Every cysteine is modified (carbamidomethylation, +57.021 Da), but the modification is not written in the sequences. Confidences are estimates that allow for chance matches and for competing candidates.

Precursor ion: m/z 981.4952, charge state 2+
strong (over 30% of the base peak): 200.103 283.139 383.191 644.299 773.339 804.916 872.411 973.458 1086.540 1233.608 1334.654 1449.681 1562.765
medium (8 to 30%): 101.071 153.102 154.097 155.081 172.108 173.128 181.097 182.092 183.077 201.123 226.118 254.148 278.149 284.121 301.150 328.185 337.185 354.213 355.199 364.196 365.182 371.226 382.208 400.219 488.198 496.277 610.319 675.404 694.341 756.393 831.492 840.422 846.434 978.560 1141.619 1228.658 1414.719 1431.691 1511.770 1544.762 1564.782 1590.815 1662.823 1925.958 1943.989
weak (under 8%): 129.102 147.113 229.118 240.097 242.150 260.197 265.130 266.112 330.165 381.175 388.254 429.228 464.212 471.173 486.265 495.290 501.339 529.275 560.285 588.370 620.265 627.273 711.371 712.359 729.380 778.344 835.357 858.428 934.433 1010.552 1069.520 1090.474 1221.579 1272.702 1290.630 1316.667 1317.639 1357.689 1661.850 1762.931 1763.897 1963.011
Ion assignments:
  488.198 y4
  644.299 y5 +R
  773.339 y6 +E
  872.411 y7 +V
  973.458 y8 +T
  1086.540 y9 +L
  1233.608 y10 +F
  1334.654 y11 +T
  1449.681 y12 +D
  1562.765 y13 +L
  1661.850 y14 +V
  200.103 b2 +QA
  301.150 b3 +T
  400.219 b4 +V
  729.380 b7 +LDT
  471.173 y4-NH3
  627.273 y5-NH3
  1069.520 y9-NH3
  1317.639 y11-NH3
  1544.762 y13-H2O
  182.092 b2-H2O
  183.077 b2-NH3
  283.139 b3-H2O
  284.121 b3-NH3
  382.208 b4-H2O
  383.191 b4-NH3
  495.290 b5-H2O
  496.277 b5-NH3
  610.319 b6-H2O
  711.371 b7-H2O
  858.428 b8-H2O
  101.071 a1
  172.108 a2
  173.128 int(TV-CO)
  201.123 int(TV)
  226.118 int(PQ)
  229.118 int(LD)
  328.185 int(VLD)
  330.165 int(LDT)
  486.265 int(TVER)
Peptide: QATVLDTFLTVERPQED, secure, 99%
Formula: C85H136N22O31; Monoisotopic mass: 1960.9742 Da; Intensity explained: 61%; Backbone bonds with an ion: 12 of 16; Measured neutral mass: 1960.976 Da; Order taken from the database: Q1-A2, P14-D17

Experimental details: The proteins had been digested by trypsin. MS used: Orbitrap Fusion Lumos.